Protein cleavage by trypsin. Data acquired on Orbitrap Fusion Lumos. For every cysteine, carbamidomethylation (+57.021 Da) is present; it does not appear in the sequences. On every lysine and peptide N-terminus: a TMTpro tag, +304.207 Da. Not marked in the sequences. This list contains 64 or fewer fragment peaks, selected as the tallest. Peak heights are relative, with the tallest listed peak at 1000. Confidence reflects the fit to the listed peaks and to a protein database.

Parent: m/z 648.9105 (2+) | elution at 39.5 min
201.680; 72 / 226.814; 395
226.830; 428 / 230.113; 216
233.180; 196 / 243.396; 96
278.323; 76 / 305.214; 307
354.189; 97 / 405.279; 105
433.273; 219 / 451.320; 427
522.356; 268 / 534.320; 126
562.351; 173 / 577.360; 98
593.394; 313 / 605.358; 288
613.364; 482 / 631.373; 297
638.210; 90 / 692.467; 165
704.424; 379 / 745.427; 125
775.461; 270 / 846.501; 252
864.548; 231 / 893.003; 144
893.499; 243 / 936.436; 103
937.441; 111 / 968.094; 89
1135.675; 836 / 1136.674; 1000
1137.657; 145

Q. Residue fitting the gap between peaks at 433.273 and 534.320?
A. Here the gap is 101.047, a match for threonine (T) with its residue mass of 101.048.

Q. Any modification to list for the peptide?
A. No.

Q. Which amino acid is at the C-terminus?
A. Lysine, written K.

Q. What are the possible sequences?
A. QTAVAAK
P(correct): 99%

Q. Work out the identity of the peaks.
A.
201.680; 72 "?" / 226.814; 395 "?"
226.830; 428 "?" / 230.113; 216 "?"
233.180; 196 "?" / 243.396; 96 "?"
278.323; 76 "?" / 305.214; 307 "whole tag"
354.189; 97 "?" / 405.279; 105 "a(1)"
433.273; 219 "b(1)" / 451.320; 427 "y(1)"
522.356; 268 "y(2)" / 534.320; 126 "b(2)"
562.351; 173 "?" / 577.360; 98 "a(3)"
593.394; 313 "y(3)" / 605.358; 288 "b(3)"
613.364; 482 "?" / 631.373; 297 "?"
638.210; 90 "?" / 692.467; 165 "y(4)"
704.424; 379 "b(4)" / 745.427; 125 "?"
775.461; 270 "b(5)" / 846.501; 252 "b(6)"
864.548; 231 "y(6)" / 893.003; 144 "?"
893.499; 243 "?" / 936.436; 103 "?"
937.441; 111 "?" / 968.094; 89 "?"
1135.675; 836 "?" / 1136.674; 1000 "?"
1137.657; 145 "?"

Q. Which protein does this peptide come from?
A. trypsin (Bd0035, Q6MRP0), residues 285 to 291.

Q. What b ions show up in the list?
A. b1, b2, b3, b4, b5 and b6.

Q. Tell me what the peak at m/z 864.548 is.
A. m/z 864.548 is due to y(6), that is, the last 6 residues (TAVAAK), charge 1+.

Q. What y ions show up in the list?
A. y1, y2, y3, y4 and y6.